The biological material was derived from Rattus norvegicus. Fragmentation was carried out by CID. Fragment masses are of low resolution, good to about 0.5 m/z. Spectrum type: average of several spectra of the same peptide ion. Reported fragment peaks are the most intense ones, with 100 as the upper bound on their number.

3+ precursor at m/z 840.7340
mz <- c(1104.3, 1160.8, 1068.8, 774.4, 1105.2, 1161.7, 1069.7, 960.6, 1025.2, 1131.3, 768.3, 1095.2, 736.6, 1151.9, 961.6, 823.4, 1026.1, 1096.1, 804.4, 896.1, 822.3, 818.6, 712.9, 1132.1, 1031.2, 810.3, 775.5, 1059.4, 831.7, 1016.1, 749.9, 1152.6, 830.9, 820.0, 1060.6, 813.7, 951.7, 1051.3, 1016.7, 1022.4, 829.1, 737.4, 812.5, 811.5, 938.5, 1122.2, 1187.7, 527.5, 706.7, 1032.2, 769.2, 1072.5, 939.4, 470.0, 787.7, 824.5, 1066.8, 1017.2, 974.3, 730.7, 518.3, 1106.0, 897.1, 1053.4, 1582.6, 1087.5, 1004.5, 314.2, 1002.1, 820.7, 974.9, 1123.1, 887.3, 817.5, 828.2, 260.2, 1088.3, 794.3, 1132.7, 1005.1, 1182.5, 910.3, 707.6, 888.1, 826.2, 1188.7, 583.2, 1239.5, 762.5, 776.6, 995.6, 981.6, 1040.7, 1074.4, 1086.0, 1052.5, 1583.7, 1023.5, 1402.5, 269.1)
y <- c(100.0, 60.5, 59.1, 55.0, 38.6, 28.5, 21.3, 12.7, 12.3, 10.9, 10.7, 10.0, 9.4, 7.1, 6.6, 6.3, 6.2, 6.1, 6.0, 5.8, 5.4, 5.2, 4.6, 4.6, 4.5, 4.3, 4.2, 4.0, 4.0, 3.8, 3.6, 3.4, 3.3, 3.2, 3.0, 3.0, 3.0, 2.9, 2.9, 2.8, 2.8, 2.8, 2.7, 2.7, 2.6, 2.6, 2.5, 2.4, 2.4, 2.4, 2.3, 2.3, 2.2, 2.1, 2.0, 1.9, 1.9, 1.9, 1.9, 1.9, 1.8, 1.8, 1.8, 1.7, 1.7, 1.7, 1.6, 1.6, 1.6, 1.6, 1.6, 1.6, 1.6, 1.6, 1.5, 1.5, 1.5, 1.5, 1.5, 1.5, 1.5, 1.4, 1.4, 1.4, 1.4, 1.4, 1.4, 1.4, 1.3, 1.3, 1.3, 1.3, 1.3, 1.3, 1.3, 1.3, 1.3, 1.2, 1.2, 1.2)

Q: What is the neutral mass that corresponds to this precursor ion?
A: Neutral mass: 2519.180 Da; formula: (m/z − 1.00728) × 3.

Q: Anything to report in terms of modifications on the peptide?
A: No reportable modification.

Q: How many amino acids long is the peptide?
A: Its length is 21 residues.

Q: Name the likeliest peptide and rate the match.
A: SLIASEEEYSTKEDKYEEEIK [0.99]

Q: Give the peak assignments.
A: 527.5 (y8(2+)), 736.6 (y18(3+)), 749.9 (y12(2+)), 768.3 (y19-H2O(3+)), 774.4 (y19(3+)), 810.3 (y6), 896.1 (y14(2+)), 938.5 (y7), 960.6 (y15(2+)), 1022.4 (b9), 1023.5 (b9 isotope), 1025.2 (y16(2+)), 1068.8 (y17(2+)), 1095.2 (y18-H2O(2+)), 1104.3 (y18(2+)), 1131.3 (b19(2+)), 1160.8 (y19(2+)), 1187.7 (b20(2+))

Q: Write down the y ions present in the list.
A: y6, y7, y8, y12, y14, y15, y16, y17, y18 and y19.

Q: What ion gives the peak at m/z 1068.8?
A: The ion y17(2+) gives the peak at m/z 1068.8; it corresponds to the last 17 residues (SEEEYSTKEDKYEEEIK), charge 2+.

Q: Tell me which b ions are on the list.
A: b9, b19 and b20.